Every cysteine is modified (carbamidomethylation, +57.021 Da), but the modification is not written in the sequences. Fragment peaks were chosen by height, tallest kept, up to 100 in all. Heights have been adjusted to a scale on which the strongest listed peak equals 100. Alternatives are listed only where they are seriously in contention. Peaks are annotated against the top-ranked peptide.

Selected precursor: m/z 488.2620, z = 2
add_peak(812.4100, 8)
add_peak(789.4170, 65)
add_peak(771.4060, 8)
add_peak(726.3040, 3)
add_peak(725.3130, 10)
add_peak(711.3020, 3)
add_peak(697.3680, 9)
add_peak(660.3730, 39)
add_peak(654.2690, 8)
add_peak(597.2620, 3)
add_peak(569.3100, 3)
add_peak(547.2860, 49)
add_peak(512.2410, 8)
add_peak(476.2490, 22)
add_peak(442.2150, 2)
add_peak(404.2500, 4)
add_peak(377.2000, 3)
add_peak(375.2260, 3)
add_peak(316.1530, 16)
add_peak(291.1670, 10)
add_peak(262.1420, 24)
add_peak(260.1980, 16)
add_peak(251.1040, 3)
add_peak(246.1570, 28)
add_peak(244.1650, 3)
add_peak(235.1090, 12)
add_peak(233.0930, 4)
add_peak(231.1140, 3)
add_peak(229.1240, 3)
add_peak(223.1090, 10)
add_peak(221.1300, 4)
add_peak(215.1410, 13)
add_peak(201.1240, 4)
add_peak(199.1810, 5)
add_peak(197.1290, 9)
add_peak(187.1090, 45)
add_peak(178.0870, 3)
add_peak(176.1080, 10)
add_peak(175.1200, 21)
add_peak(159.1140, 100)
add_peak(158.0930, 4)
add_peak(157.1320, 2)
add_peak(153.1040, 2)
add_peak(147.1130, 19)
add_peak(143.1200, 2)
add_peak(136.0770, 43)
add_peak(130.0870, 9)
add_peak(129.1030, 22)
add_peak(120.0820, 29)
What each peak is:
* 158.0930 = y1-NH3
* 159.1140 = a2
* 175.1200 = y1
* 187.1090 = b2
* 246.1570 = y2
* 316.1530 = b3
* 476.2490 = y4
* 547.2860 = y5
* 660.3730 = y6
* 771.4060 = y7-H2O
* 789.4170 = y7
ID: SVEIATEAR
Estimated confidence: 0.99
Runners-up: none in contention
Calculated monoisotopic mass: 974.5033 Da | Matched intensity: 55% | Cleavages seen: 6 of 8 | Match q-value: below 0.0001 | Measured neutral mass: 974.509 Da | Residues whose order the peaks leave open: S1-V2, T6-E7

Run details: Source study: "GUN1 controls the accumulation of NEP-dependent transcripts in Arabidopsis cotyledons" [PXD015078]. The specimen is from Arabidopsis thaliana. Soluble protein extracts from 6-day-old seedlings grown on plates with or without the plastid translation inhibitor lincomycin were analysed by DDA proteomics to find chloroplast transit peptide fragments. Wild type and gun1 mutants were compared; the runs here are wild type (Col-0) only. Sample details: strain: Col-0; genotype: wild type; material: seedlings (cotyledons); treatment: lincomycin; time: 6 days after sowing; extract: soluble protein fraction. enzyme=trypsin. Spectra were acquired on Q Exactive.